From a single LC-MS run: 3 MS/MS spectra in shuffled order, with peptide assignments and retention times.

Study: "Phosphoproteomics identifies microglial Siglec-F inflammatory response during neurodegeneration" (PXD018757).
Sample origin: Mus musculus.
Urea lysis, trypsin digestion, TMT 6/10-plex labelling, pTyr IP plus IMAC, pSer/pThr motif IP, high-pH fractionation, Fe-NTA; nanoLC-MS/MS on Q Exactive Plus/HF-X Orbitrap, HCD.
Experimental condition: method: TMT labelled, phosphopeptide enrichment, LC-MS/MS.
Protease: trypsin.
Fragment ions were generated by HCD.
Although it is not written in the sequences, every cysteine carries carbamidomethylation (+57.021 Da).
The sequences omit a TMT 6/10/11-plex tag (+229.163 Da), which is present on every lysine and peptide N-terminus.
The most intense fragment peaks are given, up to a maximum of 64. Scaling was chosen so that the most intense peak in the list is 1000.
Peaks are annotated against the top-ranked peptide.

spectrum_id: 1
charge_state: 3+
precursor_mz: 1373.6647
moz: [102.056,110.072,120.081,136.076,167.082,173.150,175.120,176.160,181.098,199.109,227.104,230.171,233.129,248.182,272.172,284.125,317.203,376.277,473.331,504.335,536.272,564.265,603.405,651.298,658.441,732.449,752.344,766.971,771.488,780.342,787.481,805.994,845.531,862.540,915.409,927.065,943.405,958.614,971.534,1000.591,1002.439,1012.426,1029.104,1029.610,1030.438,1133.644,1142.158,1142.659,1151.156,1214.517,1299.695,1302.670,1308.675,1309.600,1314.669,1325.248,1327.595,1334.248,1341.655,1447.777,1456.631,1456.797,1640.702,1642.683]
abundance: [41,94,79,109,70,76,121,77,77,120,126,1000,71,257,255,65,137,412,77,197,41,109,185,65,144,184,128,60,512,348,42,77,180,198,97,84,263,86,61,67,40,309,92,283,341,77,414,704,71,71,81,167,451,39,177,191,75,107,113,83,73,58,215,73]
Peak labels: tag ion = 230.171 | y16-98^2+ isotope = 1142.659 | y9^2+ = 771.488 | y16-98^2+ = 1142.158 | y1 = 376.277 | b5 = 780.342 | b7 = 1030.438 | b7-18 = 1012.426 | b6 = 943.405 | b13-98 = 1640.702 | y11-98^2+ = 862.540 | y2 = 504.335 | y3 = 603.405 | y4 = 732.449 | y5 = 845.531 | y7^2+ = 658.441 | b1 = 317.203 | a5 = 752.344 | int. PE = 227.104 | int. PE-28 = 199.109 | b3 = 564.265 | imm(Y) = 136.076 | a6 = 915.409 | y14-98^2+ = 1029.104 | y6 = 958.614 | y12-98^2+ = 927.065 | imm(F) = 120.081 | y10-98^2+ = 805.994 | b10 = 1327.595 | b9 = 1214.517 | y13-98^2+ = 1000.591 | int. PEG = 284.125 | b4 = 651.298 | a3 = 536.272 | imm(E) = 102.056 | a7 = 1002.439 | b10-18 = 1309.600
Candidates, best first:
- SSCSEYSPSIES(+79.97)DPEGFEIS(+79.97)PEKIIEVQK (secure, 98%)
RT (min): 87.8

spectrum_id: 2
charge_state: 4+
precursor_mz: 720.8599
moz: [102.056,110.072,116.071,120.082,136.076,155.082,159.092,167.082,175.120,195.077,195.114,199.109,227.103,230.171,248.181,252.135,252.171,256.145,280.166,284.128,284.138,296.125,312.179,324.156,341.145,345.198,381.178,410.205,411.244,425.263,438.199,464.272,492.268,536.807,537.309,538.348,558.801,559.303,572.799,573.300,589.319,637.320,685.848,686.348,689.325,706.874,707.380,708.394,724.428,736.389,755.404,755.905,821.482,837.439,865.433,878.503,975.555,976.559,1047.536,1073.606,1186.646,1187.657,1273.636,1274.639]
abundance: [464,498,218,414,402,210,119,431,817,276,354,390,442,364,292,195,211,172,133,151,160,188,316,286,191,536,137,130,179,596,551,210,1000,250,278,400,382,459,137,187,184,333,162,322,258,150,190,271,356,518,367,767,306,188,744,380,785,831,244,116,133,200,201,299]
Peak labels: b2 = 492.268 | y8 isotope = 976.559 | y1 = 175.120 | y8 = 975.555 | b5 = 865.433 | y3 = 425.263 | int. PPEGG = 438.199 | b1 = 345.198 | b4 = 736.389 | imm(H) = 110.072 | imm(E) = 102.056 | int. PE = 227.103 | imm(F) = 120.082 | y4 = 538.348 | int. PE-28 = 199.109 | y7 = 878.503 | y14^2+ = 755.404 | tag ion = 230.171 | y5 = 724.428 | int. PP = 195.114 | y2 = 312.179 | y6 = 821.482 | b9-98 isotope = 1274.639 | int. PEP = 324.156 | y9^2+ isotope = 537.309 | a4 = 708.394 | y9^2+ = 536.807 | b7-98 = 1047.536 | a2 = 464.272 | int. GP = 155.082 | b9-98 = 1273.636 | int. GPP = 252.135 | int. PEGG = 341.145 | y13^2+ isotope = 707.380 | a5 = 837.439 | b3 = 589.319 | y6^2+ = 411.244 | int. PW-28 = 256.145 | int. PW = 284.138 | int. PEG = 284.128 | y13^2+ = 706.874 | int. PPEG = 381.178 | y11 = 1186.646 | imm(W) = 159.092
Candidates, best first:
- DFPFELS(+79.97)PEPPEGGPPGPWILHR (secure, 99%)
RT (min): 95.4

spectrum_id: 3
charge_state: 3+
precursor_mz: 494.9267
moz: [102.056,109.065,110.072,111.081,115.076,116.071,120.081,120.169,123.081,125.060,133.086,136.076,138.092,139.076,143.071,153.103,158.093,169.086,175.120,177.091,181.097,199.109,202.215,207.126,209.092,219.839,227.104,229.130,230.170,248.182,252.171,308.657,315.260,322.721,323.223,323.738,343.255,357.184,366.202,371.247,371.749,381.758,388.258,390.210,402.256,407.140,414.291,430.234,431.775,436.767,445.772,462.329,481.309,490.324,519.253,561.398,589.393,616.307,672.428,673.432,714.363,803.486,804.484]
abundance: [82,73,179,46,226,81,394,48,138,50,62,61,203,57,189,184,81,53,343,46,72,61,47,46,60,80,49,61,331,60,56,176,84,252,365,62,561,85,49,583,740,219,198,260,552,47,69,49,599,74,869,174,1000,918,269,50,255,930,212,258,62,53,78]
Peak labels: y6 = 616.307 | b2 = 490.324 | b1 = 343.255 | imm(F) = 120.081 | y1 = 175.120 | tag ion = 230.170 | y5 = 519.253 | y4 = 390.210 | b3 = 589.393 | b4-98 = 672.428 | y6^2+ = 308.657 | a2 = 462.329 | y7^2+ = 357.184 | a1 = 315.260 | imm(E) = 102.056 | y1-17 = 158.093 | y2-17 = 229.130 | a3 = 561.398
Candidates, best first:
- LFVT(+79.97)PPEGSAR (secure, 99%)
RT (min): 61.3